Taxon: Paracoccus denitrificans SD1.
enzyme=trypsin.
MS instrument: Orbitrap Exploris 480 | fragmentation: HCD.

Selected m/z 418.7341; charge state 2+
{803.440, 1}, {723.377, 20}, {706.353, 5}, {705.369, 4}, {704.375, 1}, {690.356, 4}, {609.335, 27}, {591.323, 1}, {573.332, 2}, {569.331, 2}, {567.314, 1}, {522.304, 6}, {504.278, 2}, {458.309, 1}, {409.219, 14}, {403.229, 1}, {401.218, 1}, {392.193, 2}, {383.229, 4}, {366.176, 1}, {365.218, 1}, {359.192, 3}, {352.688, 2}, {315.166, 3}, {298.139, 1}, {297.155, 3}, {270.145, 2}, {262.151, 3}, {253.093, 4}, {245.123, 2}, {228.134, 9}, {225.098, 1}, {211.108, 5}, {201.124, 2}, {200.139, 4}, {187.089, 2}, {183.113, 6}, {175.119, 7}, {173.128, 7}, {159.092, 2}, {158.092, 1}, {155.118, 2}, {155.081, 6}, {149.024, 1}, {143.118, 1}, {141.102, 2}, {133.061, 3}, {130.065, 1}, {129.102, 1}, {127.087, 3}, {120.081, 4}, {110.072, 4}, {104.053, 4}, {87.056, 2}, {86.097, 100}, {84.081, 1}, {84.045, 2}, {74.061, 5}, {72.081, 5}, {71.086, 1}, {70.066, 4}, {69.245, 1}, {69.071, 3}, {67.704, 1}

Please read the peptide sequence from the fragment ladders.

The precursor is at m/z 418.7341, its charge is 2+, and its neutral mass is 835.454 Da.

y series, C-terminal end first, starting from the mass of water plus a proton (19.018):
y1 175.119: +156.101 = R
y2 262.151: +87.032 = S
y3 409.219: +147.068 = F
y4 522.304: +113.085 = L/I
y5 609.335: +87.031 = S
y6 723.377: +114.042 = N
Interval from the last y ion to the full peptide (MH+): 113.08 = L/I

Stepping through the b ions from the N-terminus, beginning from a proton (1.007):
b2 228.134: +227.127 = tentatively A + R, or L/I + N, or Q + V, order unknown
b3 315.166: +87.032 = S

This spectrum was matched to INSLFSR, which has a computed mass of 835.455 Da. The ladders do not distinguish L from I.

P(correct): 99%
Peak assignments:
86.10 → imm(L/I)
87.06 → imm(N)
120.08 → imm(F)
158.09 → y1-NH3
173.13 → internal-SL-CO
175.12 → y1
183.11 → internal-SL-H2O
200.14 → a2
201.12 → internal-SL
211.11 → b2-NH3
228.13 → b2
245.12 → y2-NH3
262.15 → y2
297.16 → b3-H2O
298.14 → b3-NH3
315.17 → b3
392.19 → y3-NH3
409.22 → y3
522.30 → y4
591.32 → y5-H2O
609.34 → y5
705.37 → y6-H2O
706.35 → y6-NH3
723.38 → y6